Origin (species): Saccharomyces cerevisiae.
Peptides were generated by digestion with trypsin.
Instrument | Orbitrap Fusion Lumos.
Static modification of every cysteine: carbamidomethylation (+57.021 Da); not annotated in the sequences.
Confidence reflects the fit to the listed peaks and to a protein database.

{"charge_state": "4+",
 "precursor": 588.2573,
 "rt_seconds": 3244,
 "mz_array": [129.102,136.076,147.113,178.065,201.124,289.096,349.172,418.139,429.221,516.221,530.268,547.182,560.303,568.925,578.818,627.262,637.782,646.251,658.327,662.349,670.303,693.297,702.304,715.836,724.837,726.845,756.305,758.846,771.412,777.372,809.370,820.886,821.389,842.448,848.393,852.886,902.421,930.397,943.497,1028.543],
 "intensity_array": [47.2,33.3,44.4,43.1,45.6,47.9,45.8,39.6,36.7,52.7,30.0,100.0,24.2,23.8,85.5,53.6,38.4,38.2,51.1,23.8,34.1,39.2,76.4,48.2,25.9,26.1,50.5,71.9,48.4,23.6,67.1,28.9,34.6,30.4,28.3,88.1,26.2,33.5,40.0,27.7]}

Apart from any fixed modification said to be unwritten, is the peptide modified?
Yes. Modification(s): oxidation on M12.

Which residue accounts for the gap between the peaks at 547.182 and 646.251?
The gap amounts to 99.069; the matching residue is valine (V) at residue mass 99.068.

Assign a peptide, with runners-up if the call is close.
CQEEVSTIEKDM[Oxidation]KEYDSDK
Confidence: 0.99

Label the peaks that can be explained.
147.113 y1, 349.172 y3, 627.262 y5, 756.305 y6, 516.221 y8^2, 637.782 y10^2, 702.304 y11^2, 758.846 y12^2, 809.370 y13^2, 852.886 y14^2, 568.925 y14^3, 902.421 y15^2, 289.096 b2, 418.139 b3, 547.182 b4, 646.251 b5, 129.102 y1-H2O, 670.303 y11-CH4SO^2, 693.297 y11-H2O^2, 726.845 y12-CH4SO^2, 777.372 y13-CH4SO^2, 820.886 y14-CH4SO^2, 136.076 immonium Y, 821.389 y14-CH4SO^2 iso1

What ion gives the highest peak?
m/z 547.182, ion b4, the first 4 residues (CQEE), charge 1+.

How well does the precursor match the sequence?
theoretical_mz=588.2570; error=+0.5 ppm.

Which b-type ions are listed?
b2, b3, b4 and b5.

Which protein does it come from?
Structural maintenance of chromosomes protein 2 (SMC2, P38989), residues 771 to 789.